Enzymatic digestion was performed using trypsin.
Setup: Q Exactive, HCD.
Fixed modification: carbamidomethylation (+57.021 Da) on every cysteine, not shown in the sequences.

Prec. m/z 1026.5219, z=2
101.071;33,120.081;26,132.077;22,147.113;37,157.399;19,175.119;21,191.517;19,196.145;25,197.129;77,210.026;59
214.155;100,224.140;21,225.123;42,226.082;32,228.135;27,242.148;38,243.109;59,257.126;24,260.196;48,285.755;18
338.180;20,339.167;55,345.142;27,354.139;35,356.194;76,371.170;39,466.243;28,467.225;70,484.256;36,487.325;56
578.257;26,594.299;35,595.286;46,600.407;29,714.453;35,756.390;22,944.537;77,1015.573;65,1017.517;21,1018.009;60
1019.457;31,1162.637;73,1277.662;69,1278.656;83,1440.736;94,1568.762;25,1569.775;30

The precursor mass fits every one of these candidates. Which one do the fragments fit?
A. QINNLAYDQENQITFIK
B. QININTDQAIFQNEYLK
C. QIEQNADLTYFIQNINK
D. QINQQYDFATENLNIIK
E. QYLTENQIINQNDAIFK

D, QINQQYDFATENLNIIK.

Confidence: firm, 99%
Annotation:
214.155,a2
1440.736,y12
1278.656,y11 iso1
944.537,y8
356.194,b3
1162.637,y10
467.225,b4-NH3
1277.662,y11
1015.573,y9
1018.009,parent-NH3^2+
243.109,NQ internal
487.325,y4
339.167,b3-NH3
260.196,y2
595.286,b5-NH3
225.123,b2-NH3
371.170,NQQ internal
242.148,b2
147.113,y1
484.256,b4
594.299,b5-H2O
714.453,y6
101.071,a1
1019.457,b8-H2O
600.407,y5
466.243,b4-H2O
228.135,IN internal
345.142,TEN internal
120.081,imm. F
257.126,QQ internal
1017.517,parent-H2O^2+
224.140,b2-H2O
338.180,b3-H2O